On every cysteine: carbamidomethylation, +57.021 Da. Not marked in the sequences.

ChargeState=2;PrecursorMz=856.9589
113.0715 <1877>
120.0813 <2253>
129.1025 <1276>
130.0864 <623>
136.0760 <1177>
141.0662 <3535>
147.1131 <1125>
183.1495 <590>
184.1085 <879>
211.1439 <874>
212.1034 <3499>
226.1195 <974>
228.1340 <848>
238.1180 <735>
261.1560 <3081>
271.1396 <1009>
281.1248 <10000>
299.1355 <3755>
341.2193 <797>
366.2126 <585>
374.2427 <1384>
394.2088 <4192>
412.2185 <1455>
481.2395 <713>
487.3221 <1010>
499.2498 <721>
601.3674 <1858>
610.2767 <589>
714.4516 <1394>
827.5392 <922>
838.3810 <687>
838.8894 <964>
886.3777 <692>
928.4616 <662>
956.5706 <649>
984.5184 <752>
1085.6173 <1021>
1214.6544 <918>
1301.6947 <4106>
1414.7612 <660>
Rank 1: [Carbamyl]-PASISEEELLNLINK
Estimated confidence: secure
Precursor error: +2.3 ppm
Intensity explained: 83%
Protein match: Bifunctional methylenetetrahydrofolate dehydrogenase/cyclohydrolase, mitochondrial (MTHFD2, P13995)
Neutral mass: 1711.903 Da
Ions assigned:
113.07 a1
129.10 y1-H2O
130.09 y1-NH3
141.07 b1
147.11 y1
184.11 a2
212.10 b2
228.13 int. LN
261.16 y2
271.14 a3
281.12 b3-H2O
299.14 b3
341.22 int. LLN
374.24 y3
394.21 b4-H2O
412.22 b4
481.24 b5-H2O
487.32 y4
499.25 b5
601.37 y5
610.28 b6-H2O
714.45 y6
827.54 y7
886.38 b8
956.57 y8
1085.62 y9
1214.65 y10
1301.69 y11

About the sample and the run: Taxon: Homo sapiens. Sample conditions: material: cell line; strain: TOV112D. Proteins were subjected to digestion with trypsin. Fragmentation was done with HCD.